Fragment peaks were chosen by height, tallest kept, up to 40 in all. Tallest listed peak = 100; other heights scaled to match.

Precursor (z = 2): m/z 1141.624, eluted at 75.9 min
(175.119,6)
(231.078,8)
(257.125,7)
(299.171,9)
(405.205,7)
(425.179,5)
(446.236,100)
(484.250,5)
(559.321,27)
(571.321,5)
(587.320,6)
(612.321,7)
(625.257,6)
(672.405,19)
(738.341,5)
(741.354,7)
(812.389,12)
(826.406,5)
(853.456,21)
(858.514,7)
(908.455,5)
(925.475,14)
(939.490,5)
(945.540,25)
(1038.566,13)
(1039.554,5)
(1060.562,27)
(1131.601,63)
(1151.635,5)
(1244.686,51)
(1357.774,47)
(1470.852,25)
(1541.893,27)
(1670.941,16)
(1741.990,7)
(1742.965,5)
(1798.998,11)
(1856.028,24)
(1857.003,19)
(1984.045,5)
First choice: VAQQGGAEALLIAN[+0.9840]SSVLLPSSR, 0.99
Modified residues: deamidation on N14
Formula: C98H168N28O34
Share of listed intensity explained: 85%
Cleavages seen: 17 of 22
Source protein: Signal peptide peptidase-like 2A (Sppl2a, A0A8C2LGG7)
Measured neutral mass: 2281.233 Da
Stretches of unproven order: V1-Q3, S16-V17, P20-S22
Annotated peaks: y1 at 175.12, QQ internal at 257.13, b3 at 299.17, y4 at 446.24, b5 at 484.25, y5 at 559.32, b7 at 612.32, y6 at 672.41, b8 at 741.35, b9 at 812.39, y8 at 858.51, b10-NH3 at 908.46, b10 at 925.48, y9 at 945.54, b11 at 1038.57, y10 at 1060.56, y11 at 1131.60, b12 at 1151.64, y12 at 1244.69, y13 at 1357.77, y14 at 1470.85, y15 at 1541.89, y16 at 1670.94, y17 at 1741.99, y18 at 1799.00, y19 at 1856.03, y20 at 1984.05

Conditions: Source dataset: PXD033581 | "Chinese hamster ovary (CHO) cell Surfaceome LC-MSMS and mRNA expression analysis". Biological source: Cricetulus griseus. Experimental condition: strain: CHO cells; material: cells; extract: cell surface capture N-glycopeptides (biotin hydrazide, streptavidin, PNGaseF release). Digestion enzyme: trypsin. Spectra were acquired on Q Exactive HF-X.